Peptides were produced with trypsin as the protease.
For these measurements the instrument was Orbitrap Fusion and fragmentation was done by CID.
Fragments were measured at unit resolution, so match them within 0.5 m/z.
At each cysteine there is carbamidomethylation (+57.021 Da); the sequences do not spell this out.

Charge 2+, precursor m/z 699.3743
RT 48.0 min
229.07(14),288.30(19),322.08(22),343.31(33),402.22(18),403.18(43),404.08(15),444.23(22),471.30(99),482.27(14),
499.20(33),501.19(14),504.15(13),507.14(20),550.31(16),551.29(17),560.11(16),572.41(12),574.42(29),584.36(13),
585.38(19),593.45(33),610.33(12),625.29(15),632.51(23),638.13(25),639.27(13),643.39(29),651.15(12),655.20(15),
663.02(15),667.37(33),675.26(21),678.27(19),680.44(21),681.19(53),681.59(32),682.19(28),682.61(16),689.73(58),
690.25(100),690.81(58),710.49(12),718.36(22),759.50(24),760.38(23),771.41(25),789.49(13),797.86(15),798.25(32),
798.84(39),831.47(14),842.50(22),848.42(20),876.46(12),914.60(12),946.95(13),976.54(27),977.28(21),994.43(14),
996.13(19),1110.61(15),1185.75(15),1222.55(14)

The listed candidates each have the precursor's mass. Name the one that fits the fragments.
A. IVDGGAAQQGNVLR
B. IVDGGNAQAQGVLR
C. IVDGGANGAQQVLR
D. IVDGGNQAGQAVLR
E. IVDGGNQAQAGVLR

Choice B, IVDGGNAQAQGVLR.

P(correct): 99%
What each peak is: 288.30 = y2; 444.23 = y4; 572.41 = y5; 593.45 = y12^2; 610.33 = b7-17; 625.29 = y6-18; 643.39 = y6; 690.25 = parent-18^2; 771.41 = y7; 842.50 = y8; 994.43 = b11-17; 1110.61 = b12; 1185.75 = y12